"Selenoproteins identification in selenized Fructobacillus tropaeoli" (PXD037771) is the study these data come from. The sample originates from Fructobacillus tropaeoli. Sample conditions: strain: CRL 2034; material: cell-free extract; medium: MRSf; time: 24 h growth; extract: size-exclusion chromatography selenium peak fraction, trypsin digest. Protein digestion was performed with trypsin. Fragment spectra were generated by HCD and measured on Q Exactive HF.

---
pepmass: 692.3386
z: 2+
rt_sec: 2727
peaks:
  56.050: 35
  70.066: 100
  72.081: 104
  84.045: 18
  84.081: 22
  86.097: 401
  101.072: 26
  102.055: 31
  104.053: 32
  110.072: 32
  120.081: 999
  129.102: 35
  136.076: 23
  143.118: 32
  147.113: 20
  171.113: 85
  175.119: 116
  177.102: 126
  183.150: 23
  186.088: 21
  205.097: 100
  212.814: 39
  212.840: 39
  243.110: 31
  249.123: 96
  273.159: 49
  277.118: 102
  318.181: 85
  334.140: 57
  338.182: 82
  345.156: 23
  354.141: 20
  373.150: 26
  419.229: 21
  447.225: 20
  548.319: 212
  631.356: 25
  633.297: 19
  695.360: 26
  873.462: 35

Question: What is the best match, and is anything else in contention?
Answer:
1. LGFEGGQM[Oxidation]PLYR, probability 99%

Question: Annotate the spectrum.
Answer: 70.066 -> imm P, 84.045 -> imm E-H2O, 86.097 -> imm L/I, 101.072 -> imm Q, 102.055 -> imm E, 104.053 -> imm M, 120.081 -> imm F, 136.076 -> imm Y, 143.118 -> a2, 171.113 -> b2, 175.119 -> y1, 177.102 -> internal GF-CO, 186.088 -> internal GQ, 205.097 -> internal GF, 243.110 -> internal GGQ, 249.123 -> internal FE-CO, 277.118 -> internal FE, 318.181 -> b3, 334.140 -> internal GFE, 338.182 -> y2, 419.229 -> a4, 447.225 -> b4, 548.319 -> y4, 631.356 -> y5-CH4SO, 695.360 -> y5, 873.462 -> y8-CH4SO

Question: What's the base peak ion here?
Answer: For m/z 120.081, the assignment is imm F: the immonium ion of phenylalanine.

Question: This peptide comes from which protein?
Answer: Large ribosomal subunit protein uL15 (rplO, A0ABM9MYD0), residues 46 to 57.

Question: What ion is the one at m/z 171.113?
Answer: The ion b2 accounts for m/z 171.113: the first 2 residues (LG), charge 1+.

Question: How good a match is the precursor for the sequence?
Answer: A theoretical m/z of 692.3399 puts the error at -1.9 ppm.